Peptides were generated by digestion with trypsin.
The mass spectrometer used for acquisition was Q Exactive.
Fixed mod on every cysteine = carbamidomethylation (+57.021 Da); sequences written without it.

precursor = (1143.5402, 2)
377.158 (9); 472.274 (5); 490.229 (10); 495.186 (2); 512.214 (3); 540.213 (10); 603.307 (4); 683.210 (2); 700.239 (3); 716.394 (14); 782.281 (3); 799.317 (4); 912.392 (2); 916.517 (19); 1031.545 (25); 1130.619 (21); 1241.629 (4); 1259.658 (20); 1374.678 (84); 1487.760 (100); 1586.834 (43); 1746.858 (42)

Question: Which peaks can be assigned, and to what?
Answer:
| m/z | ion |
|---|---|
| 490.229 | y4+ |
| 512.214 | a4+ |
| 540.213 | b4+ |
| 603.307 | y5+ |
| 683.210 | b5-NH3+ |
| 700.239 | b5+ |
| 716.394 | y6+ |
| 782.281 | b6-NH3+ |
| 799.317 | b6+ |
| 912.392 | b7+ |
| 916.517 | y8+ |
| 1031.545 | y9+ |
| 1130.619 | y10+ |
| 1241.629 | y11-H2O+ |
| 1259.658 | y11+ |
| 1374.678 | y12+ |
| 1487.760 | y13+ |
| 1586.834 | y14+ |
| 1746.858 | y15+ |

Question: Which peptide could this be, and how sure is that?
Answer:
* DFNYCVIDEVDSILIDEAR: near certain

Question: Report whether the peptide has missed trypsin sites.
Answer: No.

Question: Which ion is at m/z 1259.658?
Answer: m/z 1259.658 corresponds to y11+, i.e. the last 11 residues (EVDSILIDEAR), charge 1+.

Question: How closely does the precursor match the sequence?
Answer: +6.0 ppm, based on a calculated m/z of 1143.5334.